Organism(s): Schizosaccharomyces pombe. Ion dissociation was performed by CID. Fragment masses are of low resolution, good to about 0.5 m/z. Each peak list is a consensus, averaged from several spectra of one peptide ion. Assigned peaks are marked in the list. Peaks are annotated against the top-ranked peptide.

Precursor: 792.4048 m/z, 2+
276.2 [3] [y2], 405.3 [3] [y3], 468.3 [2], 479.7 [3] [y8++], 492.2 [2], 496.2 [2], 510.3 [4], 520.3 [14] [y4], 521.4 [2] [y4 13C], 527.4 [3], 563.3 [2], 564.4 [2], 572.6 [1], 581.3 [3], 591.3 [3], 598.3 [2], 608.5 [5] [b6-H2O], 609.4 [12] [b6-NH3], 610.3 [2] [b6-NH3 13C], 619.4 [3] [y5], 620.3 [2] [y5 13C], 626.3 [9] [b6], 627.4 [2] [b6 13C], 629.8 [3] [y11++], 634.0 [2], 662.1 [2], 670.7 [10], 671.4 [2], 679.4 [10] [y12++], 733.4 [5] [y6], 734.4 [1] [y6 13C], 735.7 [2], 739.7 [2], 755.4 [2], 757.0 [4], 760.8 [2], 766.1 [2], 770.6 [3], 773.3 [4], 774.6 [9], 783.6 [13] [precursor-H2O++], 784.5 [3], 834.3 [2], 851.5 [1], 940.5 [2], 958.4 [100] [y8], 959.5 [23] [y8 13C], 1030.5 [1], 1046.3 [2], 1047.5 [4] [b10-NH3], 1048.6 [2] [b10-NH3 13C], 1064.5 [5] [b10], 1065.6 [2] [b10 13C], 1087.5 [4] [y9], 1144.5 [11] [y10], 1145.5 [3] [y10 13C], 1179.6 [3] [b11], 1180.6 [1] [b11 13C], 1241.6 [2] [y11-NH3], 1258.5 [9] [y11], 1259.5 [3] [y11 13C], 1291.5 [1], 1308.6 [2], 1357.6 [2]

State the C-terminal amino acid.
Arginine (R).

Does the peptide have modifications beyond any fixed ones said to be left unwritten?
Modifications to report: none.

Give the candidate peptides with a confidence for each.
- LLVNGEPQNVDETR	very strong, 99%

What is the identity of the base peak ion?
You are looking at y8 at m/z 958.4, which corresponds to the last 8 residues (PQNVDETR), charge 1+.

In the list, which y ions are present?
y2, y3, y4, y5, y6, y8, y9, y10, y11 and y12.

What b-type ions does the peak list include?
b6, b10 and b11.